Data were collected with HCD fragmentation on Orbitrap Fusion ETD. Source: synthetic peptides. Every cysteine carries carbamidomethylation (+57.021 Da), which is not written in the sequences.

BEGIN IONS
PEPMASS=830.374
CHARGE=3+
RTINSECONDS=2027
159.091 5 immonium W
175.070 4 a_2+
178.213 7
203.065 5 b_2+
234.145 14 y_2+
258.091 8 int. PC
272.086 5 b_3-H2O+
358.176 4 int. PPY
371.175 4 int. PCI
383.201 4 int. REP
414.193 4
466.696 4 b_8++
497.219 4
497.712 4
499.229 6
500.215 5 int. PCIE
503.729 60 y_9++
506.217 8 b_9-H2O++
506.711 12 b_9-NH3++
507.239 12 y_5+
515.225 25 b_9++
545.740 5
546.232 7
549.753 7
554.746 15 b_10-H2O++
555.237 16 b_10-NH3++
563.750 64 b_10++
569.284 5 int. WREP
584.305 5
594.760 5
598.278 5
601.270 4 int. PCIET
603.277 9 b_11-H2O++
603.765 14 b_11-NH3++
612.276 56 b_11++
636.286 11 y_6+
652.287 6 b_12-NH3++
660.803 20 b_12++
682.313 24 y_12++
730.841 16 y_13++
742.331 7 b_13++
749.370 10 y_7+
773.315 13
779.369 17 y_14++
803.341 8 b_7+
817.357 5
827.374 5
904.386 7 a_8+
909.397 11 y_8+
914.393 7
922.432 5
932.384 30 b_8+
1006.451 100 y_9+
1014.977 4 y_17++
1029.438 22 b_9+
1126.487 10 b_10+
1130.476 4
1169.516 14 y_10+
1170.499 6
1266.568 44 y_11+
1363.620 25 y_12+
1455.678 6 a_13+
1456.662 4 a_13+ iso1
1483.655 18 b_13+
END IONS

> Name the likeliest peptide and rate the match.
DSSGNWREPPPPYPCIETGDSK
Match probability: 99%
Alternatives: none